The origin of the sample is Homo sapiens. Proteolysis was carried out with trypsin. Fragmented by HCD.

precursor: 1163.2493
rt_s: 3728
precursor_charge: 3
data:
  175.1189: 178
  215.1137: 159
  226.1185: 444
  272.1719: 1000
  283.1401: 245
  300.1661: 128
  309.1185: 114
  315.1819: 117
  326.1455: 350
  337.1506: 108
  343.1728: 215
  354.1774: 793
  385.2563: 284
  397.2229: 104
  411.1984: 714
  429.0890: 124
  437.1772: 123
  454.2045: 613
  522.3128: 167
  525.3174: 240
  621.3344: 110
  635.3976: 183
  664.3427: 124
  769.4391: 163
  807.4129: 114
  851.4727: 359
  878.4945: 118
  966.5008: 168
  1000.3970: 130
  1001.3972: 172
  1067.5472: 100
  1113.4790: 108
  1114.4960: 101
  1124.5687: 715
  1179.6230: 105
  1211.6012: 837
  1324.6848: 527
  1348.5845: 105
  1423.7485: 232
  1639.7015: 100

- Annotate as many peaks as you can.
  y1	175.1189
y2	272.1719
y3	385.2563
y4	522.3128
y5	635.3976
y7	851.4727
y8	966.5008
y9	1067.5472
y10	1124.5687
y11	1211.6012
y12	1324.6848
y13	1423.7485
b3	326.1455
b4	454.2045
b6	664.3427
b3-NH3	309.1185
b4-NH3	437.1772
int(PQ)	226.1185
int(WK)	315.1819
int(PQQ)	354.1774
int(PIW)	397.2229
int(PIWK)	525.3174
int(PIWKPF)	769.4391

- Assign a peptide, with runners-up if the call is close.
  - (carb)-GPQQPIWKPFPNQDSDSVVLSGTDSELHIPR, probability 99%

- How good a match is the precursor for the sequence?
  Computed m/z 1163.2462, giving +2.7 ppm error.

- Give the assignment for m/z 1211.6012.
  The peak at m/z 1211.6012 is assigned to y11, which represents the last 11 residues (SGTDSELHIPR), charge 1+.